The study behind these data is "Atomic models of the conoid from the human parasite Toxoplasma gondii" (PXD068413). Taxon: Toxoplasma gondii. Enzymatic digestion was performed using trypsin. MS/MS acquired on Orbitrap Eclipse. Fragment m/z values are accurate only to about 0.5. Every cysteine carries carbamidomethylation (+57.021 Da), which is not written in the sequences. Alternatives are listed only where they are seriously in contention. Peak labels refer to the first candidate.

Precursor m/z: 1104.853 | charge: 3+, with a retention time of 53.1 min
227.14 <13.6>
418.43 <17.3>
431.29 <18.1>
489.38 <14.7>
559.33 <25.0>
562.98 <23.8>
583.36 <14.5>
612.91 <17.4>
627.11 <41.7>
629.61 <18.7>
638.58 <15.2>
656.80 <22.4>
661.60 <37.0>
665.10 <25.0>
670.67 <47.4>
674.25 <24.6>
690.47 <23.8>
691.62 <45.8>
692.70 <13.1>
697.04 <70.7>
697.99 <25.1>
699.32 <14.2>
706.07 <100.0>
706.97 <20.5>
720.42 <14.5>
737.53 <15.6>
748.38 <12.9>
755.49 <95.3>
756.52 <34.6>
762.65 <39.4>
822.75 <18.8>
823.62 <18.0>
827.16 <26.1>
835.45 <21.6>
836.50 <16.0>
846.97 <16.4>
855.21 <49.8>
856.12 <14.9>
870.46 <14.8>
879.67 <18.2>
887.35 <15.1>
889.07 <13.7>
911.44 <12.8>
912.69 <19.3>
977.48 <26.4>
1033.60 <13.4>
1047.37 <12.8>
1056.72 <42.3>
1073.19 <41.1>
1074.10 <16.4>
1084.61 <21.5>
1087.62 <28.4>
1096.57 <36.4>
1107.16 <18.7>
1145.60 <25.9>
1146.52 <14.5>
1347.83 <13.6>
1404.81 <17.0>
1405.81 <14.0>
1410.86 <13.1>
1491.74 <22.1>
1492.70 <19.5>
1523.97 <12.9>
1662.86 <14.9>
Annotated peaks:
- b13²⁺, 706.07
- y7, 755.49
- b16²⁺, 855.21
- b12²⁺, 670.67
- b11²⁺, 627.11
- b14²⁺, 762.65
- a10, 1096.57
- y7 iso1, 756.52
- b9, 977.48
- y11, 1145.60
- y5, 559.33
- b10²⁺, 562.98
- y15, 1491.74
- b7, 835.45
- b21²⁺, 1084.61
- y15 iso1, 1492.70
- y3, 431.29
- b7²⁺, 418.43
- y14, 1404.81
- y7-H2O or y15-H2O²⁺, 737.53
- y8, 870.46
- b9²⁺, 489.38
- y11 iso1, 1146.52
- b5, 583.36
- b6, 720.42
- y14 iso1, 1405.81
- b2-NH3, 227.14
- b17²⁺, 911.44
Shortlist:
1) SRPELHDAAM(+15.99)QSAIQGLSGSDGAM(+15.99)DPVGAHFK (confidence 99%)
Mods: oxidation on M10 and oxidation on M24; Bonds covered: 17 of 31; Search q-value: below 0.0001; Protein: Uncharacterized protein (TGME49_231410, A0A125YYF7); Residues: 401-432; Measured neutral mass: 3311.537 Da